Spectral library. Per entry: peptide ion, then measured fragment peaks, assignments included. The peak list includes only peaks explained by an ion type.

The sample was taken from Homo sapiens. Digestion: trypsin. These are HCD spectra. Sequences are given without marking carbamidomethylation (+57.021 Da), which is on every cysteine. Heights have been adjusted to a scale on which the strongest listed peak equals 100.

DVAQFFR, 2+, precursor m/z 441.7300
120.081[7] = imm(F)
158.093[2] = y1-NH3
175.119[11] = y1
187.108[93] = a2
200.103[9] = AQ internal
215.103[24] = b2
286.143[1] = b3
295.144[1] = FF internal
305.161[5] = y2-NH3
322.186[3] = y2
347.172[1] = AQF internal
452.228[5] = y3-NH3
469.256[30] = y3
579.302[4] = y4-H2O
580.287[7] = y4-NH3
597.315[23] = y4
651.320[4] = y5-NH3
668.352[100] = y5
Chance of being right: 99%

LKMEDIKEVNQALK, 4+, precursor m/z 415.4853
129.103[100] = y1-H2O
130.086[27] = y1-NH3
147.113[49] = y1
242.186[26] = b2
260.197[46] = y2
261.091[4] = ME internal
309.152[7] = b5++
331.234[30] = y3
357.214[5] = DIK internal
371.229[5] = IKE internal
373.228[6] = b3
376.118[9] = MED internal
400.881[5] = b10+++
441.282[5] = y4-H2O
442.265[23] = y4-NH3
456.762[7] = y8-NH3++
459.292[9] = y4
465.276[4] = y8++
471.257[4] = KEVN internal
485.257[4] = b8-H2O++
489.201[4] = MEDI internal
494.263[9] = b8++
502.270[4] = b4
504.212[10] = KMED internal
543.798[10] = b9++
599.286[5] = b5-H2O
600.819[8] = b10++
617.297[31] = b5
656.331[4] = b11-NH3++
730.381[11] = b6
784.423[4] = y7-NH3
801.449[4] = y7
Chance of being right: 99%

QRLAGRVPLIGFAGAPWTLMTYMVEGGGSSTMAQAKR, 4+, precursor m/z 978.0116
136.076[36] = imm(Y)
175.119[14] = y1
367.178[15] = PWT-H2O internal
374.253[9] = y3
385.188[7] = PWT internal
502.315[7] = y4
503.307[6] = b15+++
547.276[6] = y11++
573.348[12] = y5
575.785[17] = y12++
631.368[20] = b18+++
640.309[10] = y13++
689.842[11] = y14++
704.385[9] = y6
718.929[10] = b14++
746.424[14] = b21+++
754.448[100] = b15++
805.438[9] = y7
892.470[15] = y8
896.017[29] = b17++
937.535[44] = b18-H2O++
946.540[48] = b18++
973.761[16] = precursor-NH3++++
974.009[16] = precursor-NH3++++ 13C
1003.083[35] = b19++
1036.522[17] = y10
1068.605[18] = b20++
1069.102[28] = b20++ 13C
1093.545[26] = y11
1110.123[32] = b21-H2O++
1119.128[20] = b21++
1150.566[82] = y12
1200.662[18] = b22++
1261.602[9] = y13-H2O
1266.187[18] = b23++
1279.610[77] = y13
1315.725[8] = b24++
1378.680[39] = y14
1509.722[22] = y15
1672.782[8] = y16
1673.786[10] = y16 13C
1773.816[8] = y17
Chance of being right: 99%

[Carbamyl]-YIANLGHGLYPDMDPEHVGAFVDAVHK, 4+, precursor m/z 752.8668
110.072[50] = imm(H)
120.081[8] = imm(F)
129.103[8] = y1-H2O
136.076[100] = imm(Y)
147.113[8] = y1
179.082[70] = a1
207.077[62] = b1
213.087[14] = PD internal
249.160[28] = LY-CO internal
266.162[20] = y2-H2O
277.156[9] = LY internal
284.172[34] = y2
320.161[27] = b2
364.161[10] = PEH internal
391.198[8] = b3
454.279[15] = y4
459.156[25] = PDMD internal
463.229[7] = PEHV internal
569.305[7] = y5
590.318[17] = y11++
621.963[14] = y17+++
668.375[8] = y6
685.251[6] = PDMDPE internal
694.361[6] = y13-H2O++
703.366[37] = y13++
703.867[38] = y13++ 13C
760.882[6] = y14++
798.411[9] = y7-NH3
815.440[7] = y7
869.429[16] = b8
883.913[10] = y16++
886.476[8] = y8
897.104[22] = y25+++
932.440[42] = y17++
934.795[8] = y26+++
943.503[50] = y9
982.513[34] = b9
1013.971[7] = y18++
1042.573[18] = y10
1099.025[6] = y20++
1145.580[17] = b10
1405.729[10] = y13
Chance of being right: 99%